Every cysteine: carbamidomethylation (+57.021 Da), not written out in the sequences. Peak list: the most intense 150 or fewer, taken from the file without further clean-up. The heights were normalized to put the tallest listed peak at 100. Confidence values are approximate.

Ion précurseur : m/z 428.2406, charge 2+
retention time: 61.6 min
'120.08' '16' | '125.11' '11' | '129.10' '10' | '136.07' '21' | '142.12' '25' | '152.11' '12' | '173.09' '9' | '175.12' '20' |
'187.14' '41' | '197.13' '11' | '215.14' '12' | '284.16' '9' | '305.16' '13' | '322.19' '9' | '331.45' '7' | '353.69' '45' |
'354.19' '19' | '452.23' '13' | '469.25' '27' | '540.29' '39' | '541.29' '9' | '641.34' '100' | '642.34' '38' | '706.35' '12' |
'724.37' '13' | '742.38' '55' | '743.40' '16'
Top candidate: LTTAFFR [0.99]
Mods: none
Calculated mass: 854.4650 Da
Matched intensity: 70%
Observed mass: 854.467 Da
Peptide ends: one end was not made by the enzyme
Ions assigned: 641.34 (y(5)) | 742.38 (y(6)) | 187.14 (a(2)) | 540.29 (y(4)) | 642.34 (y(5) M+1) | 469.25 (y(3)) | 175.12 (y(1)) | 120.08 (imm. F) | 452.23 (y(3)-NH3) | 305.16 (y(2)-NH3) | 724.37 (y(6)-H2O) | 215.14 (b(2)) | 197.13 (b(2)-H2O) | 541.29 (y(4) M+1) | 322.19 (y(2)) | 173.09 (internal TA)

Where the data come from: The origin of the sample is Homo sapiens. The sample: material: L-PRF conditioned medium; extract: conditioned medium, 3 kDa ultrafiltration. The proteins had been digested by trypsin. Run on LTQ Orbitrap Elite, fragmented with HCD.